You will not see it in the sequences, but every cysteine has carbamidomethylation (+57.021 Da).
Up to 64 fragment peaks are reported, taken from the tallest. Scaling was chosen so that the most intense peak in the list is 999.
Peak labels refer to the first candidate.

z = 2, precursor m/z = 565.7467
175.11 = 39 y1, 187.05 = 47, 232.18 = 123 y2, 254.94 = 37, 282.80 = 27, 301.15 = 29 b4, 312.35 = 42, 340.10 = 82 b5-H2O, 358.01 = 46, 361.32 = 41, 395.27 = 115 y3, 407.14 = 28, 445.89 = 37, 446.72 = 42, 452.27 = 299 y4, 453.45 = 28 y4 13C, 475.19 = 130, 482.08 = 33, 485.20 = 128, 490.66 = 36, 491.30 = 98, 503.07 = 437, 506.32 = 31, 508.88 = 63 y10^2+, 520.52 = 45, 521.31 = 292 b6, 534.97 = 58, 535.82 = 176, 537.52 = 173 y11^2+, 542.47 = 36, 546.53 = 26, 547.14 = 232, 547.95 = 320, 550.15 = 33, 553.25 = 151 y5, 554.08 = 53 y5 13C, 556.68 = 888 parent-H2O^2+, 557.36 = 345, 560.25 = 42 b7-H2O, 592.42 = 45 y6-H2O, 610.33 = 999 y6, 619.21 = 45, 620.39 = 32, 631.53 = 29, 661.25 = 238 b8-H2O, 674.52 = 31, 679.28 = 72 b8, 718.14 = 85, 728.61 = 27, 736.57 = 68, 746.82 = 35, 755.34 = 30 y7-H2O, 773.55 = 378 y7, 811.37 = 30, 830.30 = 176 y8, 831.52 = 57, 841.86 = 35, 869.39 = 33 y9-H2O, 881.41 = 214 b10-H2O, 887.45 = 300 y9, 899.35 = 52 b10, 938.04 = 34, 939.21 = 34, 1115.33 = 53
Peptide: GGEGGYGTGYGR
Confidence: 99%
Alternative assignments: n/a
Calculated mass: 1129.4789 Da
Mass error: -0.0 ppm
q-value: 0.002
Species: Nephila pilipes
Neutral mass: 1129.479 Da
Residues whose order the peaks leave open: none

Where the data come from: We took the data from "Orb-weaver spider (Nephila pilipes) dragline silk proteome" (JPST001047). The sample was sourced from Nephila pilipes. The sample: material: dragline silk. Proteolytic enzyme: trypsin. Instrument: LTQ Orbitrap. Expect fragment mass errors of up to 0.5 m/z.